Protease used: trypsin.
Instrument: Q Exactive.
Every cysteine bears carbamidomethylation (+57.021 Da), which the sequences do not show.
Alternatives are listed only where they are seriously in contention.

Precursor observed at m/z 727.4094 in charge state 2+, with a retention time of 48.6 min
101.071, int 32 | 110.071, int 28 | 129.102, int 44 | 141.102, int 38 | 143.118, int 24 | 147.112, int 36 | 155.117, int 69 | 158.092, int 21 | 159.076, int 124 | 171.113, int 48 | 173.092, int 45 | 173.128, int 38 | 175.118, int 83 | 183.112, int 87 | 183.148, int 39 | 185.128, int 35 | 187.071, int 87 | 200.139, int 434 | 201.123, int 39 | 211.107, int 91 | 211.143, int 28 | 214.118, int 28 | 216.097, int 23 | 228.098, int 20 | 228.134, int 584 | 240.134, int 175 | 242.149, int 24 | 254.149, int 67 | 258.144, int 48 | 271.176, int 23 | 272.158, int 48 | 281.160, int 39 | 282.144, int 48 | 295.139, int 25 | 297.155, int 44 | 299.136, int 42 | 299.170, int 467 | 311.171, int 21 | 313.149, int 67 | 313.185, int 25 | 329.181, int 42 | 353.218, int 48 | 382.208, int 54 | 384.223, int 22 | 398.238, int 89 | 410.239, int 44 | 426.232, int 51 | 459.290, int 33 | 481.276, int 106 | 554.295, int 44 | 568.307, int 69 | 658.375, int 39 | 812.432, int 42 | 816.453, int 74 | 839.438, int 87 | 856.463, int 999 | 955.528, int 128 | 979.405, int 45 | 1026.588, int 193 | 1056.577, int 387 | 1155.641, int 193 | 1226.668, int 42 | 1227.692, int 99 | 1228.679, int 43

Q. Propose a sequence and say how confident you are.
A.
  NLAVTVPTNIQQR, 99%

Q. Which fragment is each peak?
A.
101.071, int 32 [Imm-Q] | 110.071, int 28 [?] | 129.102, int 44 [?] | 141.102, int 38 [?] | 143.118, int 24 [int AV-CO] | 147.112, int 36 [?] | 155.117, int 69 [?] | 158.092, int 21 [y1-NH3] | 159.076, int 124 [?] | 171.113, int 48 [int AV] | 173.092, int 45 [?] | 173.128, int 38 [int VT-CO] | 175.118, int 83 [y1] | 183.112, int 87 [int VT-H2O] | 183.148, int 39 [?] | 185.128, int 35 [int LA] | 187.071, int 87 [?] | 200.139, int 434 [a2] | 201.123, int 39 [int VT] | 211.107, int 91 [b2-NH3] | 211.143, int 28 [?] | 214.118, int 28 [?] | 216.097, int 23 [int TN] | 228.098, int 20 [?] | 228.134, int 584 [b2] | 240.134, int 175 [?] | 242.149, int 24 [int IQ] | 254.149, int 67 [int AVT-H2O] | 258.144, int 48 [?] | 271.176, int 23 [a3] | 272.158, int 48 [int AVT] | 281.160, int 39 [b3-H2O] | 282.144, int 48 [b3-NH3] | 295.139, int 25 [int PTN-H2O] | 297.155, int 44 [?] | 299.136, int 42 [?] | 299.170, int 467 [b3] | 311.171, int 21 [int TNI-H2O] | 313.149, int 67 [int PTN] | 313.185, int 25 [?] | 329.181, int 42 [int TNI] | 353.218, int 48 [?] | 382.208, int 54 [?] | 384.223, int 22 [?] | 398.238, int 89 [b4] | 410.239, int 44 [?] | 426.232, int 51 [int PTNI] | 459.290, int 33 [?] | 481.276, int 106 [b5-H2O] | 554.295, int 44 [int PTNIQ] | 568.307, int 69 [?] | 658.375, int 39 [?] | 812.432, int 42 [?] | 816.453, int 74 [?] | 839.438, int 87 [y7-NH3] | 856.463, int 999 [y7] | 955.528, int 128 [y8] | 979.405, int 45 [?] | 1026.588, int 193 [?] | 1056.577, int 387 [y9] | 1155.641, int 193 [y10] | 1226.668, int 42 [y11] | 1227.692, int 99 [?] | 1228.679, int 43 [?]

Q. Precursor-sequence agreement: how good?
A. -0.4 ppm, based on a calculated m/z of 727.4097.